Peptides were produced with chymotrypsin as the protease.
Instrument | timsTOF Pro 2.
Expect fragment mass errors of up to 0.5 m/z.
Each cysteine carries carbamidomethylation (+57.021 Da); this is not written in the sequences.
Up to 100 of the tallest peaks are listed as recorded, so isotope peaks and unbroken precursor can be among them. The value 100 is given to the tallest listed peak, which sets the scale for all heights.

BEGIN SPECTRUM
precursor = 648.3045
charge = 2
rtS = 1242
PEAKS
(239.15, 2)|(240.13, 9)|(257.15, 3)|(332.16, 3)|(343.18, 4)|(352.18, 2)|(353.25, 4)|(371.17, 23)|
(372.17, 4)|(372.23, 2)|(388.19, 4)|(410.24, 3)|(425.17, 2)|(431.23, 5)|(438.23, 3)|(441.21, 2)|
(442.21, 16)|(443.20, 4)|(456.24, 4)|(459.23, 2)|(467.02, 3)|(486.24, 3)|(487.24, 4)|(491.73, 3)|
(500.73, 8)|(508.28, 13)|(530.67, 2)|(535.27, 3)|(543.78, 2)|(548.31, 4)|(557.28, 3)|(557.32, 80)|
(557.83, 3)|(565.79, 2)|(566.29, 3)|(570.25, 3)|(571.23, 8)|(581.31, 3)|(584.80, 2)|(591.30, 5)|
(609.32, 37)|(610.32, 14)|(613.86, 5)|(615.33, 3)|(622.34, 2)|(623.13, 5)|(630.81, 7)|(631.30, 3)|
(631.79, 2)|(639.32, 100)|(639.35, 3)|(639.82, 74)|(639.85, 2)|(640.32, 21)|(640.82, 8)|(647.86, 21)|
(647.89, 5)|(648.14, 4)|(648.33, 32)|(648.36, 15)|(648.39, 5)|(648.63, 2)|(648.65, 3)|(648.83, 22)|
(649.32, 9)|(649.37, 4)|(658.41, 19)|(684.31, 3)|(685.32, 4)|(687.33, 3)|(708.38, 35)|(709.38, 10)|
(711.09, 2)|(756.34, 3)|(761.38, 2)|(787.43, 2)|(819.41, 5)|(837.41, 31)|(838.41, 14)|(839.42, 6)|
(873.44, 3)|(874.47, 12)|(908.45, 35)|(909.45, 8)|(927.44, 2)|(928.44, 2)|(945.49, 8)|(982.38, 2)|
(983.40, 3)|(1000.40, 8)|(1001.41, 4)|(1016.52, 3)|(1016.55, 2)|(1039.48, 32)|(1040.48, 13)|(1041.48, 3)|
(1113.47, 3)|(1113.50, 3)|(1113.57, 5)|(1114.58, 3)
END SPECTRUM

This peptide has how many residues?
It contains 11 residues.

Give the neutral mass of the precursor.
1294.594 Da, i.e. (m/z − 1.00728) × 2.

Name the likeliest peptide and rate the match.
1. QQMAEVTREGF | almost certain, 99%

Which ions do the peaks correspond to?
y3: 352.18
y4: 508.28
y5: 609.32
y6: 708.38
y7: 837.41
y8: 908.45
y9: 1039.48
b2: 257.15
b3: 388.19
b4: 459.23
b6: 687.33
y5-18: 591.30
y7-18: 819.41
b2-18: 239.15
b2-17: 240.13
b3-17: 371.17
b4-18: 441.21
b4-17: 442.21
b5-18: 570.25
b5-17: 571.23
b8-17: 927.44
b10-17: 1113.57
a4: 431.23
p-18^2+: 639.32
b3-17 iso1: 372.17
b4-17 iso1: 443.20
y5 iso1: 610.32
y6 iso1: 709.38
y7 iso1: 838.41
y8 iso1: 909.45
y9 iso1: 1040.48
b10-17 iso1: 1114.58

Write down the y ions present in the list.
y3, y4, y5, y6, y7, y8 and y9.

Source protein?
Glucosidase 2 subunit beta (PRKCSH, P14314), residues 128 to 138.